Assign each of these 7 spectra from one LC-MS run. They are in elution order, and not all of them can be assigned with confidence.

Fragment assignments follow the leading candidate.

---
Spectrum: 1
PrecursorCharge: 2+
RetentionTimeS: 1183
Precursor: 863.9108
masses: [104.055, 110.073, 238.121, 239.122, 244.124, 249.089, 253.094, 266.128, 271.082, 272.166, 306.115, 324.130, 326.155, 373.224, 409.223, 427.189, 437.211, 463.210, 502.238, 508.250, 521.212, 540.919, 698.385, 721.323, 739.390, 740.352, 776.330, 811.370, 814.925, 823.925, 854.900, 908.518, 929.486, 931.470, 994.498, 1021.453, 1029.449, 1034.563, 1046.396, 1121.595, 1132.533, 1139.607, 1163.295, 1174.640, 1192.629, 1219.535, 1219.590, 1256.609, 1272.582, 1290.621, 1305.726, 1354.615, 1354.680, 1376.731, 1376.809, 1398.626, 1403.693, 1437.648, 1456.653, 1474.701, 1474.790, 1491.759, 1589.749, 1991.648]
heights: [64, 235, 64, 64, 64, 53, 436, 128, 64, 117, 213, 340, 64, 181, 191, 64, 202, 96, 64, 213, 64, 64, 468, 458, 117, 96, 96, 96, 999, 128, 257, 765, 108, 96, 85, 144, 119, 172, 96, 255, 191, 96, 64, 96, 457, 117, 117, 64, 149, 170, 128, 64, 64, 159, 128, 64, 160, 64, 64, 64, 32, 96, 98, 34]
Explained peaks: y3+ 373.224 | y6+ 698.385 | y8+ 908.518 | y10+ 1132.533 | y11+ 1219.590 | y12+ 1290.621 | y13+ 1403.693 | y15+ 1589.749 | b2+ 253.094 | b3+ 324.130 | b4+ 437.211 | b5+ 508.250 | b10+ 1029.449 | b13+ 1354.615 | y10-H3PO4+ 1034.563 | y11-H3PO4+ 1121.595 | y12-H3PO4+ 1192.629 | y12-H2O+ 1272.582 | y13-H3PO4+ 1305.726 | y14-H3PO4+ 1376.731 | y15-H3PO4+ 1491.759 | b3-H2O+ 306.115 | b8-H3PO4+ 721.323 | b10-H3PO4+ 931.470 | b13-H3PO4+ 1256.609 | b14-H2O+ 1437.648 | a4+ 409.223 | precursor-H3PO4++ 814.925 | precursor-H2O++ 854.900 | imm. H 110.073
Candidates, best first:
1. HDAIASGS[Phospho]PLPVETPR - confident

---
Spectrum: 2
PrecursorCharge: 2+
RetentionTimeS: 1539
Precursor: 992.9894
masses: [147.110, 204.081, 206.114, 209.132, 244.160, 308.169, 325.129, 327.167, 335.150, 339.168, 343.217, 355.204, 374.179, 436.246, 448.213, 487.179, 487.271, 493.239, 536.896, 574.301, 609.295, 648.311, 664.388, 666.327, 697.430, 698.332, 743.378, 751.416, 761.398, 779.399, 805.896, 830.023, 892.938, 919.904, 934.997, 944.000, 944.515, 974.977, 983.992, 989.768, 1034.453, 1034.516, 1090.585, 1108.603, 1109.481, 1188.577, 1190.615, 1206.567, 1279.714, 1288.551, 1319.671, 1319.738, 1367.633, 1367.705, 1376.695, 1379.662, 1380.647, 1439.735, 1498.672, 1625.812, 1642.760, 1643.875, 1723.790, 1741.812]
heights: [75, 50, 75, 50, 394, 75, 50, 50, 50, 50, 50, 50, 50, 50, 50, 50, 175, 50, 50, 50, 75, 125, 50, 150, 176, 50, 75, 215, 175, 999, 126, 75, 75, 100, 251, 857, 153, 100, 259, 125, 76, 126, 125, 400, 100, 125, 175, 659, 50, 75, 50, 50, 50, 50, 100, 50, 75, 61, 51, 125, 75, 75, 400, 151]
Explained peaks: y1+ 147.110 | y7+ 697.430 | y12+ 1206.567 | y13+ 1319.671 | y14+ 1376.695 | y16++ 805.896 | y18++ 892.938 | b6+ 609.295 | b7+ 666.327 | b8+ 779.399 | b11+ 1034.516 | b13+ 1288.551 | b15+ 1498.672 | b17+ 1642.760 | b18+ 1741.812 | y12-H3PO4+ 1108.603 | y12-H2O+ 1188.577 | b7-H2O+ 648.311 | b8-H2O+ 761.398 | b18-H2O+ 1723.790 | precursor-H3PO4++ 944.000 | precursor-H2O++ 983.992 | internal HGI 308.169
Candidates, best first:
1. LSSSPHGIPTGSS[Phospho]PIGSVPK - leaning
2. LSSSPHGIPTGS[Phospho]SPIGSVPK - doubtful
These differ only in where the modification sits.

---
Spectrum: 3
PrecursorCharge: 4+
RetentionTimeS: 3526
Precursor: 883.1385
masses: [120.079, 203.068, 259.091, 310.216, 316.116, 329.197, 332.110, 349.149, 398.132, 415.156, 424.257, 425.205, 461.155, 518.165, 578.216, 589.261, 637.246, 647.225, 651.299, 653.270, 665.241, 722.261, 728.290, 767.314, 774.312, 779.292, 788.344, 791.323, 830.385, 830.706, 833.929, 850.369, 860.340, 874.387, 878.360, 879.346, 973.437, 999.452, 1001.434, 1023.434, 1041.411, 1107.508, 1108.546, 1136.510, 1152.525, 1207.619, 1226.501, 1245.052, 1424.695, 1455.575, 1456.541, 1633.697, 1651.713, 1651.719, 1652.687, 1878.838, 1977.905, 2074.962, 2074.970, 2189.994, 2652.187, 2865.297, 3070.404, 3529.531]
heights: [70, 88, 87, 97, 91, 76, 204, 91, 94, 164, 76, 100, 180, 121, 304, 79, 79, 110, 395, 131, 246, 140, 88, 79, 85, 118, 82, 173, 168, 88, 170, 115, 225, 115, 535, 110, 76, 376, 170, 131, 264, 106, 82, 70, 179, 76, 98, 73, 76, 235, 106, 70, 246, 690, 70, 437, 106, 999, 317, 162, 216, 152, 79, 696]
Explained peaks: y3+ 425.205 | y5+ 651.299 | y6+ 788.344 | y8+ 999.452 | y9+ 1136.510 | y14+ 1651.719 | y15+++ 589.261 | y17+ 1977.905 | y18+ 2074.962 | y19+ 2189.994 | y20++ 1152.525 | y22++ 1245.052 | y22+++ 830.385 | y23+ 2652.187 | y26+ 2865.297 | b2+ 203.068 | b3+ 332.110 | b4+ 461.155 | b5+ 518.165 | b6+ 665.241 | b7+ 722.261 | b8+ 779.292 | b9+ 878.360 | b10+ 1041.411 | b12+ 1226.501 | b14+ 1455.575 | b16+ 1651.713 | b18+ 1878.838 | y15-H2O++ 874.387 | b6-H2O+ 647.225 | b9-H2O+ 860.340 | b16-H2O+ 1633.697 | a6+ 637.246 | precursor+ 3529.531 | internal EE 259.091 | internal PVL 310.216 | internal EEG 316.116 | internal YGQ 349.149 | internal GQND 415.156 | internal PVLN 424.257 | internal PGTEMH 653.270 | imm. F 120.079
Candidates, best first:
1. SDEEGFGGVYGQNDPVLNPGTEMHPNHPEYDK - confident

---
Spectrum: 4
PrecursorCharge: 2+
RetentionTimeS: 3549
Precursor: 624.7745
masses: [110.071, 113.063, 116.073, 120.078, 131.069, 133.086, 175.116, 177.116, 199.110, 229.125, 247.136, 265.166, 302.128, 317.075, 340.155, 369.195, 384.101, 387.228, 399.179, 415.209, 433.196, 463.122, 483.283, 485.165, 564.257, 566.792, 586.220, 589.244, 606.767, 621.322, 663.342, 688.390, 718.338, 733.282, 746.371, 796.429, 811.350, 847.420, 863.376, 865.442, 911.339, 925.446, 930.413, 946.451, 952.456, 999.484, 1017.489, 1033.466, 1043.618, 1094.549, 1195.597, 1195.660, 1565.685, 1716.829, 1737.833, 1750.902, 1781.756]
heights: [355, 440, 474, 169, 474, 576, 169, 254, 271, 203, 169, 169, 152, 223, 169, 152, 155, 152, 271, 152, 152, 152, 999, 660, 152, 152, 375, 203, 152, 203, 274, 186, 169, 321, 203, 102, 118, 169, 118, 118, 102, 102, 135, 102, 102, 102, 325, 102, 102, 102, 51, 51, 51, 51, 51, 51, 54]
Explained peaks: y1+ 116.073 | y4+ 485.165 | y5+ 586.220 | y6+ 733.282 | b6+ 663.342 | b8+ 865.442 | b9+ 952.456 | y2-H3PO4+ 199.110 | b7-H2O+ 746.371 | b8-H2O+ 847.420 | imm. F 120.078
Candidates, best first:
1. VSDLTFTTST[Phospho]P - fairly confident

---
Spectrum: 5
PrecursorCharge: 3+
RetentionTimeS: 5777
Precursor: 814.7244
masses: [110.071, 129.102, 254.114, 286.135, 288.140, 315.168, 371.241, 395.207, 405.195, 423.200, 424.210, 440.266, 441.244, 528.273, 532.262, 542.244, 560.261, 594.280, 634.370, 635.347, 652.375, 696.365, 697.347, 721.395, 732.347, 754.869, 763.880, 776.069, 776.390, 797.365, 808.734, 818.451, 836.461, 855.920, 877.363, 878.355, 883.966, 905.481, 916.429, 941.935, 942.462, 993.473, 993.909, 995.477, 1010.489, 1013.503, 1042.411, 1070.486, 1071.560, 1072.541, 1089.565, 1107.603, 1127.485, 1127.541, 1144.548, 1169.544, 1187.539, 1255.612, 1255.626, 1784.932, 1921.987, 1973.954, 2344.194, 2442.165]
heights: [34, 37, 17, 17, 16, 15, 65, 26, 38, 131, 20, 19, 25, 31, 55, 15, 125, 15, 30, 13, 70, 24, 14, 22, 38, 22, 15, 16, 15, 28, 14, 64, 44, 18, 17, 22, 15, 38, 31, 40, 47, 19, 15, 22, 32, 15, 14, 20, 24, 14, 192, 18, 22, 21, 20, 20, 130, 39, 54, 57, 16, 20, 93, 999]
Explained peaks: y3+ 371.241 | y6+ 732.347 | y8+ 916.429 | y11+ 1187.539 | y11++ 594.280 | y20++ 1010.489 | b3+ 286.135 | b4+ 423.200 | b5+ 560.261 | b11+ 1070.486 | b12+ 1127.541 | b13+ 1255.612 | b16++ 763.880 | b18++ 855.920 | y4-H3PO4+ 440.266 | y6-H3PO4+ 634.370 | y7-H3PO4+ 721.395 | y8-H3PO4+ 818.451 | y9-H3PO4+ 905.481 | y11-H3PO4+ 1089.565 | y11-H2O+ 1169.544 | y19-H3PO4+ 1784.932 | y20-H3PO4+ 1921.987 | b4-H2O+ 405.195 | b5-H2O+ 542.244 | b8-H2O+ 797.365 | b10-H2O+ 995.477 | b16-H2O++ 754.869 | b21-H3PO4+ 1973.954 | a4+ 395.207 | a5+ 532.262 | precursor-H2O+++ 808.734 | precursor+ 2442.165 | internal PTGGK 441.244 | imm. H 110.071
Candidates, best first:
1. [Acetyl]-AATHHPASPTGGKPSSPSPPS[Phospho]PVR - leaning
2. [Acetyl]-AATHHPASPTGGKPSS[Phospho]PSPPSPVR - doubtful
3. [Acetyl]-AATHHPASPTGGKPSSPS[Phospho]PPSPVR - doubtful
These differ only in where the modification sits.

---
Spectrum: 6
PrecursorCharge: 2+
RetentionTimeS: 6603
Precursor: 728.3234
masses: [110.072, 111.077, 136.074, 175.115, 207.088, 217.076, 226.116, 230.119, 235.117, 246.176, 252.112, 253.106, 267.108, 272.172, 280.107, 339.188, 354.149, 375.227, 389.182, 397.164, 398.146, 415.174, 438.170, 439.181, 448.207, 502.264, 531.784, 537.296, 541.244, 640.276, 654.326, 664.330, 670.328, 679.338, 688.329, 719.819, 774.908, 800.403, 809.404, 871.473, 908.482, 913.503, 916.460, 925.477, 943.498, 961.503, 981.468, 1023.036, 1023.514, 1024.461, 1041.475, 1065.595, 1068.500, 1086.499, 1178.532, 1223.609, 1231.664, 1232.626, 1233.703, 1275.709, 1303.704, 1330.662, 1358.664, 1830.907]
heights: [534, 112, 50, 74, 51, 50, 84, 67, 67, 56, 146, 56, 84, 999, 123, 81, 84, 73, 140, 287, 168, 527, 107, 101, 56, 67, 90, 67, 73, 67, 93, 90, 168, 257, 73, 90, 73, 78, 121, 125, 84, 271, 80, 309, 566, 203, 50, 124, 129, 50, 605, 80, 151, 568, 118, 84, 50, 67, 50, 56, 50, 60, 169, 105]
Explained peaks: y2+ 272.172 | y8+ 1041.475 | y9+ 1178.532 | b3+ 415.174 | b5+ 640.276 | y8-H3PO4+ 943.498 | y8-NH3+ 1024.461 | b3-H2O+ 397.164 | b3-NH3+ 398.146 | b9-H3PO4+ 1086.499 | precursor-H3PO4++ 679.338 | precursor-NH3++ 719.819 | internal HP 235.117 | internal PQY 389.182 | internal PQYL 502.264 | imm. H 110.072 | imm. Y 136.074 | imm. H M+1 111.077
Candidates, best first:
1. YNHPQYLST[Phospho]PR - leaning
2. YNHPQYLS[Phospho]TPR - doubtful
These differ only in where the modification sits.

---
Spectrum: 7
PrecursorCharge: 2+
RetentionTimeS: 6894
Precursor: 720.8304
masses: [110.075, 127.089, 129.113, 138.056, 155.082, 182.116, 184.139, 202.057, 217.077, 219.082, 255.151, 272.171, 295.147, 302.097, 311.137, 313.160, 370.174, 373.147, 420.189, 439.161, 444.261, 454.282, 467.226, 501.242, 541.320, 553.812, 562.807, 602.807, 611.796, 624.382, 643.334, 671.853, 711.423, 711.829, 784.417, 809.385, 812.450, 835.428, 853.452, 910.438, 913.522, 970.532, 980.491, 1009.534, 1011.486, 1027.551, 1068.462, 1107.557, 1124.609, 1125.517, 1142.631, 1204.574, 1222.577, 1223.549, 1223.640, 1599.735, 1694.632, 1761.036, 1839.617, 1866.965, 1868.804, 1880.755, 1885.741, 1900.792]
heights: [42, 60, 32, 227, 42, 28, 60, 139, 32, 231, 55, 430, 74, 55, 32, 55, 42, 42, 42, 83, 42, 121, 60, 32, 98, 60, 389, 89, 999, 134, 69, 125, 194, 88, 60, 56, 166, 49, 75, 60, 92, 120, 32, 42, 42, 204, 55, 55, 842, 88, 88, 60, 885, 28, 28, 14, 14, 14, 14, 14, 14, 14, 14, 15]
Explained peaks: y2+ 272.171 | y7+ 809.385 | y8+ 910.438 | y9+ 1011.486 | y11+ 1125.517 | y12+ 1222.577 | y12++ 611.796 | b2+ 219.082 | b4+ 373.147 | y4-H3PO4+ 454.282 | y6-H3PO4+ 624.382 | y7-H3PO4+ 711.423 | y8-H3PO4+ 812.450 | y9-H3PO4+ 913.522 | y10-H3PO4+ 970.532 | y11-H3PO4+ 1027.551 | y12-H3PO4+ 1124.609 | y12-H2O+ 1204.574 | y12-H3PO4++ 562.807 | b2-CH4SO+ 155.082 | b6-CH4SO+ 467.226 | precursor-H3PO4++ 671.853 | precursor-H2O++ 711.829 | imm. R 129.113
Candidates, best first:
1. AM[Oxidation]PGGTTSGIIS[Phospho]PR - confident

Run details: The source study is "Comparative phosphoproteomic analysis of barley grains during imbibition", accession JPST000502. Conditions of this sample: organism: Hordeum vulgare; strain: Golden Promise; material: embryo; extract: phosphopeptide enrichment (HAMMOC, titania). Digestion was done with trypsin. These spectra were measured on TripleTOF 5600.